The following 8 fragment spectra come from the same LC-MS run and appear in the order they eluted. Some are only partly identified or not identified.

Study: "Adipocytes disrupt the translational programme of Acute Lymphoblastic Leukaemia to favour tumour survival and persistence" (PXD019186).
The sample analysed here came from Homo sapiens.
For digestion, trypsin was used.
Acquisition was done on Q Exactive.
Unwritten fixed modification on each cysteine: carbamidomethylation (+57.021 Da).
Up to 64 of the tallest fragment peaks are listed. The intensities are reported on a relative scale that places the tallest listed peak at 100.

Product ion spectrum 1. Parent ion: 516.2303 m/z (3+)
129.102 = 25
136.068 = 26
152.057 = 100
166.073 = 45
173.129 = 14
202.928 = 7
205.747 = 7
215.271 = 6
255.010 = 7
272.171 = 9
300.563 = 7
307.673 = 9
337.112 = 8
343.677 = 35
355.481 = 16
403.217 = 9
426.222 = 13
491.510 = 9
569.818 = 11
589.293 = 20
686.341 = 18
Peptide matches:
#1 KYSDS[Phospho]SLPPSNSGK, long shot
#2 KYSDSS[Phospho]LPPSNSGK, long shot
#3 KY[Phospho]SDSSLPPSNSGK, long shot
#4 KYS[Phospho]DSSLPPSNSGK, long shot
Same sequence; the site is what is uncertain.
Marked peaks, assuming the first: 589.293 -> y6, 686.341 -> y7, 343.677 -> y7++, 129.102 -> y1-H2O

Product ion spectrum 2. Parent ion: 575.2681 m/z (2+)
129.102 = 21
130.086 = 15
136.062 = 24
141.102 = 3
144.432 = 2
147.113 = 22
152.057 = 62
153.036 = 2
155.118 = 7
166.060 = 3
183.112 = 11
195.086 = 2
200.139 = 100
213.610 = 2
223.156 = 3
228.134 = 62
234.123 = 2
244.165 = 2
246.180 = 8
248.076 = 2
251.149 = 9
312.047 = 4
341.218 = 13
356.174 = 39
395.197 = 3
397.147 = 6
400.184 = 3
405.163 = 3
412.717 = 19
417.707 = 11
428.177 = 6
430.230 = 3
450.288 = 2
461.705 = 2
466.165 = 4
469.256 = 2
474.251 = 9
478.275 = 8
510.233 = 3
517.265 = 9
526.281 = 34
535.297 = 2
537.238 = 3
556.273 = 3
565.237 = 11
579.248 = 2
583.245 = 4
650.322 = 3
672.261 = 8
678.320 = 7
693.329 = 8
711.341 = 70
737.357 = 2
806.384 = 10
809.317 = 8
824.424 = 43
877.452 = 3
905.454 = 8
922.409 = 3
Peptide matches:
#1 NIIHGSDS[Phospho]VK, very likely
#2 NIIHGS[Phospho]DSVK, long shot
Same sequence; the site is what is uncertain.
Precursor error: -0.9 ppm | Share of listed intensity explained: 72% | Backbone bonds with an ion: 7 of 9 | Stretches of unproven order: N1-I2, S6-D7
Marked peaks, assuming the first: 147.113 -> y1, 246.180 -> y2, 672.261 -> y6, 809.317 -> y7, 405.163 -> y7++, 922.409 -> y8, 461.705 -> y8++, 228.134 -> b2, 341.218 -> b3, 478.275 -> b4, 535.297 -> b5, 737.357 -> b7, 129.102 -> y1-H2O, 130.086 -> y1-NH3, 430.230 -> y4-H3PO4, 517.265 -> y5-H3PO4, 711.341 -> y7-H3PO4, 356.174 -> y7-H3PO4++, 824.424 -> y8-H3PO4, 412.717 -> y8-H3PO4++, 469.256 -> y9-H3PO4++, 806.384 -> b8-H3PO4, 905.454 -> b9-H3PO4, 200.139 -> a2, 526.281 -> parent-H3PO4++, 195.086 -> internal-HG, 223.156 -> internal-IH-CO, 251.149 -> internal-IH, 397.147 -> internal-HGSD

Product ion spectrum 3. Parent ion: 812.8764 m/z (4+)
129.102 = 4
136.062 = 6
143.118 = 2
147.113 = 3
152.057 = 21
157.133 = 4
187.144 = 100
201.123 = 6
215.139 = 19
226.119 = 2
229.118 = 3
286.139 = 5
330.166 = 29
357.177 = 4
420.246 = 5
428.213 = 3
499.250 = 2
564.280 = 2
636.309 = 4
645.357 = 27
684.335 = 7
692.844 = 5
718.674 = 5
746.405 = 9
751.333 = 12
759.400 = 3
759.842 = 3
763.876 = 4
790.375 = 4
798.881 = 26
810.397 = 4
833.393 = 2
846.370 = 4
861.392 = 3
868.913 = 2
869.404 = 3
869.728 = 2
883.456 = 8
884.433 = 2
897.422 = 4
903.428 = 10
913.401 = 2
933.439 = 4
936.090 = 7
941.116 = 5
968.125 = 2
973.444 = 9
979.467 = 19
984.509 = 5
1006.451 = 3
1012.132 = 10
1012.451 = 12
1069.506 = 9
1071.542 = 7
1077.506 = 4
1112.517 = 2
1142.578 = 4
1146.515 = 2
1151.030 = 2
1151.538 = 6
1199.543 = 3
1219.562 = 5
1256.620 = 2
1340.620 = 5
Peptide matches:
#1 TIDLGAAAHYTGDKAS[Phospho]PDQNASTHTPQSSVK, near certain
Precursor error: -0.5 ppm | Share of listed intensity explained: 66% | Backbone bonds with an ion: 15 of 30 | Stretches of unproven order: T1-I2, G5-A7, A8-S16, P17-D18, P26-Q27, S28-V30
Marked peaks: 147.113 -> y1, 420.246 -> y4, 645.357 -> y6, 746.405 -> y7, 883.456 -> y8, 984.509 -> y9, 1071.542 -> y10, 1142.578 -> y11, 1256.620 -> y12, 692.844 -> y13++, 798.881 -> y15++, 869.728 -> y24+++, 936.090 -> y27+++, 1012.132 -> y29+++, 215.139 -> b2, 330.166 -> b3, 129.102 -> y1-H2O, 684.335 -> y13-NH3++, 790.375 -> y15-NH3++, 833.393 -> y16-H3PO4++, 868.913 -> y17-H3PO4++, 973.444 -> y18-NH3++, 1069.506 -> y21-H3PO4++, 1151.030 -> y22-H3PO4++, 1219.562 -> y23-H3PO4++, 187.144 -> a2, 201.123 -> internal-ID-CO, 226.119 -> internal-PQ, 229.118 -> internal-ID, 286.139 -> internal-DLG, 357.177 -> internal-DLGA, 499.250 -> internal-PQSSV

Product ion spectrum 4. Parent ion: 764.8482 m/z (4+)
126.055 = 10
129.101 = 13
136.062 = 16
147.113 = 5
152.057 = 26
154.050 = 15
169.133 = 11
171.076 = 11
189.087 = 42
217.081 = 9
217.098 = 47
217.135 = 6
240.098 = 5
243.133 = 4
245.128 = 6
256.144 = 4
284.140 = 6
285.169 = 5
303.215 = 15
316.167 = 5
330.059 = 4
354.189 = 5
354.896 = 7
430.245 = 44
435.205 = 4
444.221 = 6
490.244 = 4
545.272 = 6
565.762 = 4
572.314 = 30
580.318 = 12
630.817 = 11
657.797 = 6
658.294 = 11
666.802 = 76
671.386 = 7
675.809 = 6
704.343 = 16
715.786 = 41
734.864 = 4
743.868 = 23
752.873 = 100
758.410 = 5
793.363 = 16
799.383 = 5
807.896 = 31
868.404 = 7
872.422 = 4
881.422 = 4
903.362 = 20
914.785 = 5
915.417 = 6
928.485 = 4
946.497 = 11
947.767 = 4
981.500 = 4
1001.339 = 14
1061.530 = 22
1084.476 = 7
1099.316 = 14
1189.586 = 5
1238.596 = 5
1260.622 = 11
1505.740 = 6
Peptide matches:
#1 SEPVKEES[Phospho]SELEQPFAQDTSSVGPDRK, toss-up
#2 SEPVKEESS[Phospho]ELEQPFAQDTSSVGPDRK, toss-up
Same sequence; the site is what is uncertain.
Marked peaks, assuming the first: 147.113 -> y1, 303.215 -> y2, 572.314 -> y5, 671.386 -> y6, 758.410 -> y7, 946.497 -> y9, 316.167 -> y9+++, 1061.530 -> y10, 1189.586 -> y11, 1260.622 -> y12, 630.817 -> y12++, 704.343 -> y13++, 752.873 -> y14++, 881.422 -> y16++, 217.081 -> b2, 799.383 -> b7, 129.101 -> y1-H2O, 928.485 -> y9-H2O, 743.868 -> y14-H2O++, 807.896 -> y15-H2O++, 872.422 -> y16-H2O++, 868.404 -> b8-H3PO4, 1084.476 -> b10-H3PO4, 189.087 -> a2, 217.135 -> internal-PF-CO, 243.133 -> internal-EL, 245.128 -> internal-PF, 444.221 -> internal-QPFA

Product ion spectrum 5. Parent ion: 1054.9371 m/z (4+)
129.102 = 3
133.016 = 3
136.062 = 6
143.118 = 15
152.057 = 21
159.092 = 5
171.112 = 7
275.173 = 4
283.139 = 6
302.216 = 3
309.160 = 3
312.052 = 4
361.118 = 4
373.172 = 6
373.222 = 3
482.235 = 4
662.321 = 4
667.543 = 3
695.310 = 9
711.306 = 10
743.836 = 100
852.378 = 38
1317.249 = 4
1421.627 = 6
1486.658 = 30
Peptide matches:
#1 AVSDWIDEQEKGSSEQAES[Phospho]DNMDVPPEDDSKEGAGEQK, long shot
#2 AVSDWIDEQEKGSS[Phospho]EQAESDNMDVPPEDDSKEGAGEQK, long shot
#3 AVSDWIDEQEKGS[Phospho]SEQAESDNMDVPPEDDSKEGAGEQK, long shot
Same sequence; the site is what is uncertain.
Marked peaks, assuming the first: 275.173 -> y2, 695.310 -> y13++, 1486.658 -> y14, 743.836 -> y14++, 171.112 -> b2, 373.172 -> b4, 129.102 -> y1-H2O, 143.118 -> a2, 361.118 -> internal-DNM, 159.092 -> immonium W

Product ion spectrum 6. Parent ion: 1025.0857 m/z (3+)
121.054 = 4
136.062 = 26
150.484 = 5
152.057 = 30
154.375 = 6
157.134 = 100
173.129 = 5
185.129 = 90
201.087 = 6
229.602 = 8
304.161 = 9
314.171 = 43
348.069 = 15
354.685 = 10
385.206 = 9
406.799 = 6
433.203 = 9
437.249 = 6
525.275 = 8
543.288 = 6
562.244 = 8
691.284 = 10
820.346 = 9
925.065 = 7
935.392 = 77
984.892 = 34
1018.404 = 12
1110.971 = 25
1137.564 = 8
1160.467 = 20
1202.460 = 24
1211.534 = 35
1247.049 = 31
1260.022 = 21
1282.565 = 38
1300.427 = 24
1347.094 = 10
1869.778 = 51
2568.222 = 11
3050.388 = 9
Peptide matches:
#1 ALEAASLSQHPPSLCIS[Phospho]DS[Phospho]EEEEEER, very likely
Precursor error: +1.4 ppm | Share of listed intensity explained: 42% | Backbone bonds with an ion: 9 of 25 | Stretches of unproven order: A1-L2, A5-S6, L7-E20, E25-R26
Marked peaks: 304.161 -> y2, 433.203 -> y3, 562.244 -> y4, 691.284 -> y5, 820.346 -> y6, 185.129 -> b2, 314.171 -> b3, 385.206 -> b4, 543.288 -> b6, 1018.404 -> y8-H3PO4, 1300.427 -> y10-H3PO4, 1160.467 -> y19-H3PO4++, 525.275 -> b6-H2O, 157.134 -> a2, 201.087 -> internal-EA

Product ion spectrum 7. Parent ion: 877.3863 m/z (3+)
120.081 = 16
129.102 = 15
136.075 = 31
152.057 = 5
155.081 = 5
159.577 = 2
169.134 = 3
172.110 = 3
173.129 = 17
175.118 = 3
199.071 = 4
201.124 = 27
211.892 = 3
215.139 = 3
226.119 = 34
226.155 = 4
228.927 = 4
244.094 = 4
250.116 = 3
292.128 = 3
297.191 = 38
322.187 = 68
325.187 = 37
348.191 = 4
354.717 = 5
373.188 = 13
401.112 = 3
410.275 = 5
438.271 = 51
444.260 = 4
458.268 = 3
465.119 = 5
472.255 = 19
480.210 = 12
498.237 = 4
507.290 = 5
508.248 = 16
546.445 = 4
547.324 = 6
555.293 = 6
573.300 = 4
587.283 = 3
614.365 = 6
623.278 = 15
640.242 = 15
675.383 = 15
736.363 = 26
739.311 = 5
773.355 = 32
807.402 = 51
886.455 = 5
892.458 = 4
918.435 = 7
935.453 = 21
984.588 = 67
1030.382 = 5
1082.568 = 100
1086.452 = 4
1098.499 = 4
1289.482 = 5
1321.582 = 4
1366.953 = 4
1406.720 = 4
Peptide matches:
#1 KPALGFYDTSEENY[Phospho]QALDADFR, toss-up
#2 KPALGFYDTS[Phospho]EENYQALDADFR, long shot
#3 KPALGFYDT[Phospho]SEENYQALDADFR, long shot
#4 KPALGFY[Phospho]DTSEENYQALDADFR, long shot
Same sequence; the site is what is uncertain.
Marked peaks, assuming the first: 175.118 -> y1, 322.187 -> y2, 508.248 -> y4, 623.278 -> y5, 736.363 -> y6, 807.402 -> y7, 935.453 -> y8, 226.155 -> b2, 297.191 -> b3, 410.275 -> b4, 614.365 -> b6, 892.458 -> b8, 918.435 -> y8-NH3, 1321.582 -> b12-NH3, 120.081 -> immonium F, 136.075 -> immonium Y

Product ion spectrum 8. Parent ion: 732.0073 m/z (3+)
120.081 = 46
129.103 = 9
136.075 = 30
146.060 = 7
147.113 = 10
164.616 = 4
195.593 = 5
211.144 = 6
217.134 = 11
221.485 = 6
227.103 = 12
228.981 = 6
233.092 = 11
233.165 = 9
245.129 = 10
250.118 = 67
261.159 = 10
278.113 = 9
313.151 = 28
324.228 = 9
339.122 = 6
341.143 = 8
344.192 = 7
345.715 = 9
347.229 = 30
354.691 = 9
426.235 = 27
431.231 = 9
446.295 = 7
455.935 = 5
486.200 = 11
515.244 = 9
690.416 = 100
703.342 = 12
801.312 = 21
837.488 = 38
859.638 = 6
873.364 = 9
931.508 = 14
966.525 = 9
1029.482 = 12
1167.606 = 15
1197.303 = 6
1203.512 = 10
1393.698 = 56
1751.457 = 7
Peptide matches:
#1 NYDS[Phospho]KIPENSEFPFVSLK, near certain
Precursor error: -1.4 ppm | Share of listed intensity explained: 69% | Backbone bonds with an ion: 9 of 17 | Stretches of unproven order: N1-Y2, D3-I6, P7-E8, N9-S10, P13-F14, S16-L17
Marked peaks: 147.113 -> y1, 347.229 -> y3, 446.295 -> y4, 690.416 -> y6, 345.715 -> y6++, 837.488 -> y7, 966.525 -> y8, 1167.606 -> y10, 1393.698 -> y12, 278.113 -> b2, 801.312 -> b6, 129.103 -> y1-H2O, 703.342 -> b6-H3PO4, 250.118 -> a2, 211.144 -> internal-IP, 217.134 -> internal-FP-CO, 227.103 -> internal-PE, 245.129 -> internal-FP, 341.143 -> internal-PEN, 431.231 -> internal-PFVS, 120.081 -> immonium F, 136.075 -> immonium Y